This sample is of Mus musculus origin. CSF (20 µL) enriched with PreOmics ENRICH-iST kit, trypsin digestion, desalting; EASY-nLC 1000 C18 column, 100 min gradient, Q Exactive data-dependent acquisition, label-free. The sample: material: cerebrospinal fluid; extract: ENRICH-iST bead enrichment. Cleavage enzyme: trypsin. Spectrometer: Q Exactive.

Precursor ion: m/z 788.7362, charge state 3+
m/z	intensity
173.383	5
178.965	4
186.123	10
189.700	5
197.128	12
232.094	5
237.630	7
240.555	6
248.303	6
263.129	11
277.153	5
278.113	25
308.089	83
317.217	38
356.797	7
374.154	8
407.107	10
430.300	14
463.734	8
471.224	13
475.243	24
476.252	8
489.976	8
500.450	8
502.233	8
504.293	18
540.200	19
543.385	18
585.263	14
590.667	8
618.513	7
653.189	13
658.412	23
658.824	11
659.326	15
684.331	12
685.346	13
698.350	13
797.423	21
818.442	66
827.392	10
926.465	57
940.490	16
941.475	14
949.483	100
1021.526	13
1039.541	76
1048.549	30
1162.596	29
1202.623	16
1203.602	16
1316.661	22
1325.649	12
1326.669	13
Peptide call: VPPFENIELYNVMC(cam)DLLGLK [99%]
PTMs: carbamidomethylation on C14
Elemental formula: C108H170N24O31S2
Bond coverage: 13 of 19
Organism: Mus musculus
Neutral mass: 2363.187 Da
Order not shown by the fragments: V1-P2, P3-N6, G18-K20
Fragment matches:
| m/z | ion |
|---|---|
| 949.483 | y8 |
| 1039.541 | b9 |
| 818.442 | y7 |
| 926.465 | b8 |
| 317.217 | y3 |
| 1048.549 | y9 |
| 1162.596 | y10 |
| 278.113 | internal-YN |
| 475.243 | y8²⁺ |
| 658.412 | y6 |
| 1316.661 | b11 |
| 797.423 | b7 |
| 543.385 | y5 |
| 1202.623 | b10 |
| 585.263 | internal-PPFEN |
| 430.300 | y4 |
| 1021.526 | b9-H2O |
| 698.350 | internal-PPFENI |
| 471.224 | internal-PPFE |
| 197.128 | b2 |
| 1325.649 | y11 |
| 684.331 | b6 |
| 407.107 | internal-MC(cam)D |
| 502.233 | internal-C(cam)DLL |
| 277.153 | internal-LY |